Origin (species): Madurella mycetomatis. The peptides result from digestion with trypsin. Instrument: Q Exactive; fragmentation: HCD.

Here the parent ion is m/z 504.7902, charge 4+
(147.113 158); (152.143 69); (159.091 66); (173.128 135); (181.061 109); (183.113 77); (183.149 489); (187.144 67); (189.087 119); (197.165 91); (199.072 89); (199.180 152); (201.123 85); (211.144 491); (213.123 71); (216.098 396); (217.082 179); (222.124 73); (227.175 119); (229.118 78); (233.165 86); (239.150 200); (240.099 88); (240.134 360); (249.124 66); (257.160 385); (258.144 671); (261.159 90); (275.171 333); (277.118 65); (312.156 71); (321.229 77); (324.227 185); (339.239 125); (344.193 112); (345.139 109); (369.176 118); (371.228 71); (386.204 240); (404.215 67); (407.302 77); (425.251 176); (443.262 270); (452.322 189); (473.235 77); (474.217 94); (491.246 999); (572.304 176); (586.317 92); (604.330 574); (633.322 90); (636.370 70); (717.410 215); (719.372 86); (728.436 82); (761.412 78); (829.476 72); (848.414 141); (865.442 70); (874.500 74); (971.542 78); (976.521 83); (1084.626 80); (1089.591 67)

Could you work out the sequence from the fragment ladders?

Precursor record: m/z 504.7902 | charge 4+ | neutral mass 2015.132 Da.

Take water plus a proton (19.018) as the start and read the y series from the C-terminus:
y1 147.113: +128.095 = K
y2 275.171: +128.058 = Q
y3 404.215: +129.044 = E
y4 491.246: +87.031 = S
y5 604.330: +113.084 = L/I
y6 717.410: +113.080 = L/I
Last y ion to MH+: 1298.73 = residues left unassigned

The b series goes from the N-terminus, and its starting value is a proton (1.007):
b2 216.098: +215.091 = tentatively N + T, or Q + S, order unknown
b3 344.193: +128.095 = K
b4 443.262: +99.069 = V
b5 572.304: +129.042 = E
b6 719.372: +147.068 = F
b7 848.414: +129.042 = E

Given the precursor mass, the b ion at 848.414 and the y ion at 717.410 break bonds that are 451.32 apart: residues left unassigned

These singly charged ions give only part of the sequence: <gap 215.091>KVEFE<gap 451.32>LLSEQK. Any L could be I.

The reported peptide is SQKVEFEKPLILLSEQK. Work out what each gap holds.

215.091 = SQ (calculated 215.091)
451.32 = KPLI (calculated 451.316)
Calculated mass 2015.130 Da; observed 2015.132 Da.

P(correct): 0.99
Assigned peaks: 147.113 = y1, 275.171 = y2, 404.215 = y3, 491.246 = y4, 604.330 = y5, 717.410 = y6, 216.098 = b2, 344.193 = b3, 443.262 = b4, 572.304 = b5, 719.372 = b6, 848.414 = b7, 257.160 = y2-H2O, 258.144 = y2-NH3, 386.204 = y3-H2O, 473.235 = y4-H2O, 474.217 = y4-NH3, 586.317 = y5-H2O, 199.072 = b2-NH3, 425.251 = b4-H2O, 173.128 = int(LS-CO), 183.113 = int(LS-H2O), 183.149 = int(PL-CO), 189.087 = int(SE-CO), 199.180 = int(LI-CO), 201.123 = int(LS), 211.144 = int(PL), 217.082 = int(SE), 227.175 = int(LI), 229.118 = int(VE), 249.124 = int(EF-CO), 277.118 = int(EF), 324.227 = int(PLI), 339.239 = int(KPL), 345.139 = int(SEQ), 452.322 = int(KPLI)